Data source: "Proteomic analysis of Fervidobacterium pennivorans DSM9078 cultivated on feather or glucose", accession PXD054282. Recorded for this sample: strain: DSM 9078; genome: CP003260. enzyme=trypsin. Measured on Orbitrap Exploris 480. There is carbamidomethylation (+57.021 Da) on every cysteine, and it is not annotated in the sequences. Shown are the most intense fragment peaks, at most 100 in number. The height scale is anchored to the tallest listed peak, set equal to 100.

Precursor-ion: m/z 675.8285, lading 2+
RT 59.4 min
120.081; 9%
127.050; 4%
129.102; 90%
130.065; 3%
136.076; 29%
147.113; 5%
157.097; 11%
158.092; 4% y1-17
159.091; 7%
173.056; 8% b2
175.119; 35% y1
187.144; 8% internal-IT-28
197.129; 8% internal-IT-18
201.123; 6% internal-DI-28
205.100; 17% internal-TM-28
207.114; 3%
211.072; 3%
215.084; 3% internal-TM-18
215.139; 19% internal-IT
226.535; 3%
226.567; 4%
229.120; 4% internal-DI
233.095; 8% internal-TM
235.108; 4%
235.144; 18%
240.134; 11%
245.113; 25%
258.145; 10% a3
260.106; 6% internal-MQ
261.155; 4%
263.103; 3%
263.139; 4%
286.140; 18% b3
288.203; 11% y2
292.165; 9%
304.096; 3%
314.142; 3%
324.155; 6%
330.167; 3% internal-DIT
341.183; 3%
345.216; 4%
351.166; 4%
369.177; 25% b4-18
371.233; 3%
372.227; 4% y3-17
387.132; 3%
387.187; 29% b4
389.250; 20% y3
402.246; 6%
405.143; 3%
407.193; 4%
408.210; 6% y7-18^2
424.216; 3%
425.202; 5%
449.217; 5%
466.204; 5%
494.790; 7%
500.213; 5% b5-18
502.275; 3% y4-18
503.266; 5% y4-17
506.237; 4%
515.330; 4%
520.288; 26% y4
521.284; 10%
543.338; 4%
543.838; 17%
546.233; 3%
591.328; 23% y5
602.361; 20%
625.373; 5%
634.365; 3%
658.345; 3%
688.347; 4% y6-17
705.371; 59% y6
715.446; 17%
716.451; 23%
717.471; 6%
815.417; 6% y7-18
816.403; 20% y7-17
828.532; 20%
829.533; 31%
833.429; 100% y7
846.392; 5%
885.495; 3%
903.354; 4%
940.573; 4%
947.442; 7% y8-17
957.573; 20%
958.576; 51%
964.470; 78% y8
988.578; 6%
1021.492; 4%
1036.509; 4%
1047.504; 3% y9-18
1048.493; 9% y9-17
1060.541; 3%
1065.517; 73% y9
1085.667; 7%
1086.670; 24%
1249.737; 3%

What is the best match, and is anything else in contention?
GDITMQNAMTLR 0.99

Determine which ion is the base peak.
The peak at m/z 833.429 is y7: the last 7 residues (QNAMTLR), charge 1+.

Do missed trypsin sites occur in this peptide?
Zero missed sites.

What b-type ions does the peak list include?
b2, b3 and b4.

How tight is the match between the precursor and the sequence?
A theoretical m/z of 675.8289 puts the error at -0.5 ppm.